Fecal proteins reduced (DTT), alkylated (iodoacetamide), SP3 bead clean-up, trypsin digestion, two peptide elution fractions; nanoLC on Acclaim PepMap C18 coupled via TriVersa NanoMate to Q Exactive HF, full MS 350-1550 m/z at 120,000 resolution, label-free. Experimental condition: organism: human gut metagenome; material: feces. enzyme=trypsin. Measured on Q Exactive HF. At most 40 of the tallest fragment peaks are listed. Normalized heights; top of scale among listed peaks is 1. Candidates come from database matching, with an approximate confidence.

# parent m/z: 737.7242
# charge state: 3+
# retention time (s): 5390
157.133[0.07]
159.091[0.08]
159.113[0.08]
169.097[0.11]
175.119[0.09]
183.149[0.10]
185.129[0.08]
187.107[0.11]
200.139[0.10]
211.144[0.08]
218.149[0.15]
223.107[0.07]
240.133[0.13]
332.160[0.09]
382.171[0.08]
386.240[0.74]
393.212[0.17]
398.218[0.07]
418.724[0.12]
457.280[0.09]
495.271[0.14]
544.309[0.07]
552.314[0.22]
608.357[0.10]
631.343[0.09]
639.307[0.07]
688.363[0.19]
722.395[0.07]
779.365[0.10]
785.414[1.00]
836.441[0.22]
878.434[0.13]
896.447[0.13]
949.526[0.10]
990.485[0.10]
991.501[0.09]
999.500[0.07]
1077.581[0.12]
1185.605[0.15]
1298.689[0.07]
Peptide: VSYPIFHINNIQPGSSAPAAK
Chance of being right: 99%
Alternatives: none found
Modifications: none
Precursor mass error: +1.1 ppm
Explained intensity: 69%
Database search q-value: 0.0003
Peak assignments: 218.149 [y2] | 386.240 [y4] | 457.280 [y5] | 544.309 [y6] | 631.343 [y7] | 688.363 [y8] | 785.414 [y9] | 393.212 [y9^2] | 187.107 [b2] | 1185.605 [b10] | 1298.689 [b11] | 200.139 [y2-H2O] | 896.447 [y10-NH3] | 169.097 [b2-H2O] | 332.160 [b3-H2O] | 159.113 [a2] | 183.149 [internal PI-CO] | 211.144 [internal PI] | 240.133 [internal APA] | 398.218 [internal IFH] | 495.271 [internal PIFH] | 608.357 [internal PIFHI] | 722.395 [internal PIFHIN]